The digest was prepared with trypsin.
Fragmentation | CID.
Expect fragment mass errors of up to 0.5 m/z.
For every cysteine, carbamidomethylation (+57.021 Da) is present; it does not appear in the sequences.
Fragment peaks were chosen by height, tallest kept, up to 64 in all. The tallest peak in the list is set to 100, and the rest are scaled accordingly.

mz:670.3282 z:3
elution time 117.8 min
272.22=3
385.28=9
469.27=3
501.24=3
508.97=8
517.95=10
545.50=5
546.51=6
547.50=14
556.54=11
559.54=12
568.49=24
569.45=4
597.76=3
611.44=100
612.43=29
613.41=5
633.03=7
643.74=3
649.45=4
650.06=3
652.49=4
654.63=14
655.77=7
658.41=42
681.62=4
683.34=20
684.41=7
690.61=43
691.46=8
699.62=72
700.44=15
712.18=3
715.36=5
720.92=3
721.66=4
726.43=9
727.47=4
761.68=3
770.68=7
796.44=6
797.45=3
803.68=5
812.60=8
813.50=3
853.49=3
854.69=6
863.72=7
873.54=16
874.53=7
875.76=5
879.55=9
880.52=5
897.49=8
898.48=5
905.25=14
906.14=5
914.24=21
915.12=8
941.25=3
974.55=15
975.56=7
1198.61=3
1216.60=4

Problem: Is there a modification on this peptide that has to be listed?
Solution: Yes. Modification entry: cyclisation to pyroglutamate on the N-terminus.

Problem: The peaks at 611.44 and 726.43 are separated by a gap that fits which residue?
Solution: The two peaks differ by 114.99; this matches aspartate (D), residue mass 115.03.

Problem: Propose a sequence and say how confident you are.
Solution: [Gln->pyro-Glu]-QATWVDLTHTFDPEIPR
Reliability: 99%

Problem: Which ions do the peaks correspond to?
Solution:
272.22,y2+
385.28,y3+
547.50,y9-H2O++
556.54,y9++
611.44,y5+
612.43,y5+ 13C
654.63,y11-H2O++
699.62,b12++
720.92,y12++
726.43,y6+
727.47,y6+ 13C
770.68,y13++
863.72,y14++
873.54,y7+
874.53,y7+ 13C
914.24,y15++
974.55,y8+
975.56,y8+ 13C